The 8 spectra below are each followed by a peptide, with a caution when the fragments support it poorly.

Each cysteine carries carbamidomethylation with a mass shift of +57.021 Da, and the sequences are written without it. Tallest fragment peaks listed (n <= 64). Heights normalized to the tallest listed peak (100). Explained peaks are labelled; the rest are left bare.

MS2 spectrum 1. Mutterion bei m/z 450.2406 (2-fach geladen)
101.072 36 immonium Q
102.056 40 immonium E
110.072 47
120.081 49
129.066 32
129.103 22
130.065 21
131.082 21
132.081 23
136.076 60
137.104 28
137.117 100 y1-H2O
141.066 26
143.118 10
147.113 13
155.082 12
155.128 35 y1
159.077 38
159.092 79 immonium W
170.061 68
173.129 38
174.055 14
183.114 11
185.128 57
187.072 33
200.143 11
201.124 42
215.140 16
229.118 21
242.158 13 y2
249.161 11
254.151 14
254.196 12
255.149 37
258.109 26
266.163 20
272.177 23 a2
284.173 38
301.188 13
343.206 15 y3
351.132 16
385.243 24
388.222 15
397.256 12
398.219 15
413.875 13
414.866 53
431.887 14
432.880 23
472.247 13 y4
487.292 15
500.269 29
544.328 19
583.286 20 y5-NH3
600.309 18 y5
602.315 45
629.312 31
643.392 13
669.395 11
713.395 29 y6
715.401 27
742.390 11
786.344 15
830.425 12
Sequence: WLQETSK[+8.0142], very likely
PTMs: a heavy SILAC label on K7; Mass error: +3.0 ppm; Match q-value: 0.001; Source protein: Host cell factor 1 (HCFC1, P51610); Residues: 1999-2005

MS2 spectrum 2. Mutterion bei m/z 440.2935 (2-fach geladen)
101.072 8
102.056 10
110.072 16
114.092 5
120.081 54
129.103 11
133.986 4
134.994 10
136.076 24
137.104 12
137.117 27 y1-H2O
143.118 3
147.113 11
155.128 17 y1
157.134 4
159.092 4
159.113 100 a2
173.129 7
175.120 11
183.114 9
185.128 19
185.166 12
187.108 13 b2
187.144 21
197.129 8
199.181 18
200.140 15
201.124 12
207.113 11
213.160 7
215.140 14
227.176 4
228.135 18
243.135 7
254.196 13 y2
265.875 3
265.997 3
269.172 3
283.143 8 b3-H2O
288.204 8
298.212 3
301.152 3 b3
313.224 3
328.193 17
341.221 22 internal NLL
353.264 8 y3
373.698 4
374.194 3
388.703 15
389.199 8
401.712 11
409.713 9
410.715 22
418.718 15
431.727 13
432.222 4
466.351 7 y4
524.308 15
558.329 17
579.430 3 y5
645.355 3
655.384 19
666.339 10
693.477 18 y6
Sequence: SVNLLVVK[+8.0142], very likely
PTMs: a heavy SILAC label on K8; Mass error: +5.0 ppm; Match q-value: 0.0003; Source protein: Cytoskeleton-associated protein 5 (CKAP5, Q14008); Residues: 1667-1674

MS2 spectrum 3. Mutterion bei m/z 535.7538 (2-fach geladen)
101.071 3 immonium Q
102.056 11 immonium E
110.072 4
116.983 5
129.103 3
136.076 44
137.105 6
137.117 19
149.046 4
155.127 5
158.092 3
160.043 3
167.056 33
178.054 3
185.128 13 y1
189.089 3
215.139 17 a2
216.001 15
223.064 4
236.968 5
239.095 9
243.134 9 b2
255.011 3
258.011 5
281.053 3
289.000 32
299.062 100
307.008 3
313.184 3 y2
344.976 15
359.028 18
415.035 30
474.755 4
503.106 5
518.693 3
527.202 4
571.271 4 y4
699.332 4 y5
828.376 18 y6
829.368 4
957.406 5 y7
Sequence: IEEQEEQR[+10.0083], very likely
PTMs: a heavy SILAC label on R8; Mass error: +1.4 ppm; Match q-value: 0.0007; Source protein: Eukaryotic translation initiation factor 4 gamma 3 (EIF4G3, O43432); Residues: 1005-1012

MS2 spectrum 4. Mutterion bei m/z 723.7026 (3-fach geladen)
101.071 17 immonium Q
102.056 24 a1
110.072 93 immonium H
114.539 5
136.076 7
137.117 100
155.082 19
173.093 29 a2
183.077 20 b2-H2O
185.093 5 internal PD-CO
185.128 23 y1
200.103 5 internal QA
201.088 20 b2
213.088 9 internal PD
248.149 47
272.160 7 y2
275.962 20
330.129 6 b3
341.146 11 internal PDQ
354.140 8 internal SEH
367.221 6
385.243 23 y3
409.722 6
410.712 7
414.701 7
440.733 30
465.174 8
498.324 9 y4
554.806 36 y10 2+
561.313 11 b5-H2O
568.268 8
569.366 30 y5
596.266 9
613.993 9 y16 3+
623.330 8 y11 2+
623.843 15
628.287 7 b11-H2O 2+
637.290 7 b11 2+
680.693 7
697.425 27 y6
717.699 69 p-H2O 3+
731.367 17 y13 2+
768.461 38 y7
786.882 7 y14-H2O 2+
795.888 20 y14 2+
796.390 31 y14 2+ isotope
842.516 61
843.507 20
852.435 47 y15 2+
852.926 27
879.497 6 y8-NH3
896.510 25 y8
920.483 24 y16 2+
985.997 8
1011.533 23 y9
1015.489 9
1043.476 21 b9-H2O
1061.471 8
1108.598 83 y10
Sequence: EAEK[+8.0142]LESEHPDQAQAILSR[+10.0083], near certain
PTMs: a heavy SILAC label on K4 and a heavy SILAC label on R19; Mass error: +1.4 ppm; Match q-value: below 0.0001; Source protein: Spectrin beta chain, non-erythrocytic 1 (SPTBN1, Q01082); Residues: 1018-1036

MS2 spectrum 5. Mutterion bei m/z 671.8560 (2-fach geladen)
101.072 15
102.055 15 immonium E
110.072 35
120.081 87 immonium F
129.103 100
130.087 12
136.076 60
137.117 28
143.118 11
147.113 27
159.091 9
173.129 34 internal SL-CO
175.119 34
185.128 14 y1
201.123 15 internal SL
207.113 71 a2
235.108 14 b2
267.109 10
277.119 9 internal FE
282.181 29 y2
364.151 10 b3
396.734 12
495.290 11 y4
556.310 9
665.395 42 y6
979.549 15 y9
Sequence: SFENSLGINVPR[+10.0083], near certain
PTMs: a heavy SILAC label on R12; Mass error: +4.3 ppm; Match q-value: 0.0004; Source protein: UTP--glucose-1-phosphate uridylyltransferase (UGP2, Q16851); Residues: 378-389

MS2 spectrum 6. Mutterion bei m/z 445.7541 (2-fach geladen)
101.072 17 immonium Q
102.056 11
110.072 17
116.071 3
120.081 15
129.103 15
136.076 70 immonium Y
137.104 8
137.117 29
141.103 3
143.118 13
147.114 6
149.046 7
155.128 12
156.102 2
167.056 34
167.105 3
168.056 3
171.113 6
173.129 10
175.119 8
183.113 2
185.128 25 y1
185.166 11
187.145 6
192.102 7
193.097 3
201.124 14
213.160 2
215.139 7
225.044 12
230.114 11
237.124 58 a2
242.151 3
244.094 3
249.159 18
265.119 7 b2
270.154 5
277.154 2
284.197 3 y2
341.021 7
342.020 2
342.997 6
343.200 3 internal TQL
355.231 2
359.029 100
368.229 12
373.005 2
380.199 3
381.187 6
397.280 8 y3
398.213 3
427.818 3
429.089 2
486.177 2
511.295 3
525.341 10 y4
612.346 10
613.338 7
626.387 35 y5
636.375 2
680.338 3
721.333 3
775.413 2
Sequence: TYTQLVR[+10.0083], likely

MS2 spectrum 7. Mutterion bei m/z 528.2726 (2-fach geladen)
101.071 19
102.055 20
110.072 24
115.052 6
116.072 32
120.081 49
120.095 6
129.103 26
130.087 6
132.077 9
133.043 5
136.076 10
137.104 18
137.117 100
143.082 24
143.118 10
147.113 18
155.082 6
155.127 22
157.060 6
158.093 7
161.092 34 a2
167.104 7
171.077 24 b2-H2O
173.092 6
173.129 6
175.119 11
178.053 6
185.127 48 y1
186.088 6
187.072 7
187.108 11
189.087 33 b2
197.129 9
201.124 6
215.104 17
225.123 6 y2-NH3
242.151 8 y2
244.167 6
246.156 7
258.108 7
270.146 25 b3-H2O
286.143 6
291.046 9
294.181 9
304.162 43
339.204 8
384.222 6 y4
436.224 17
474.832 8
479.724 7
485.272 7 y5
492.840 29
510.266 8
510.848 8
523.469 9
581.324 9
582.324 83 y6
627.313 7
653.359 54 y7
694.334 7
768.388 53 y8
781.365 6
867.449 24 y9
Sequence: STVDAPTAAGR[+10.0083], near certain
PTMs: a heavy SILAC label on R11; Mass error: +2.3 ppm; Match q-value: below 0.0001; Source protein: T-complex protein 1 subunit eta (CCT7, Q99832); Residues: 525-535

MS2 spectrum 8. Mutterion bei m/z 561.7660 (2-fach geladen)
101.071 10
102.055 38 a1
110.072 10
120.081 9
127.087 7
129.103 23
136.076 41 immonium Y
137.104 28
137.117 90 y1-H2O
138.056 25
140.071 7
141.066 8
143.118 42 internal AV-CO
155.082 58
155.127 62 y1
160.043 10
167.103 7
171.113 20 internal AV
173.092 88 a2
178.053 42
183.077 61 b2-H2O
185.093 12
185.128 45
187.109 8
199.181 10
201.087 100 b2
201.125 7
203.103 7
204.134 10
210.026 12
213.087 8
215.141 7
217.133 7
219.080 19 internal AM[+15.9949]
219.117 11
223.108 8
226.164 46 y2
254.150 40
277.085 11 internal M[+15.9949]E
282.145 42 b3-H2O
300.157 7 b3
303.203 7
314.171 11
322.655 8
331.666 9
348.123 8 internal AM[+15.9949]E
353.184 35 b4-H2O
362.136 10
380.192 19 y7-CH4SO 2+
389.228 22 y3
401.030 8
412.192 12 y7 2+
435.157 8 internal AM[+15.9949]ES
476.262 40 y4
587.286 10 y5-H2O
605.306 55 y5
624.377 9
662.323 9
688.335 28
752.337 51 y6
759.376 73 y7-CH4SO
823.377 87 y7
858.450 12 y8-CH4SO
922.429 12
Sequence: EAVAM[+15.9949]ESYAK[+8.0142], near certain
PTMs: oxidation on M5 and a heavy SILAC label on K10; Mass error: +1.8 ppm; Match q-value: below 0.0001; Source protein: T-complex protein 1 subunit beta (CCT2, P78371); Residues: 432-441

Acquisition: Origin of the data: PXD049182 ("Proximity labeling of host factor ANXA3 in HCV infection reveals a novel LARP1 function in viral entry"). Sample conditions: organism: Homo sapiens; hepatitis C virus; strain: Huh7.5; material: cell lysate streptavidin pull-down; extract: biotinylated proteins, streptavidin enrichment, in-gel trypsin digest. The protein sample was treated with trypsin for digestion. The mass spectrometer used was Q Exactive, with HCD as the fragmentation method.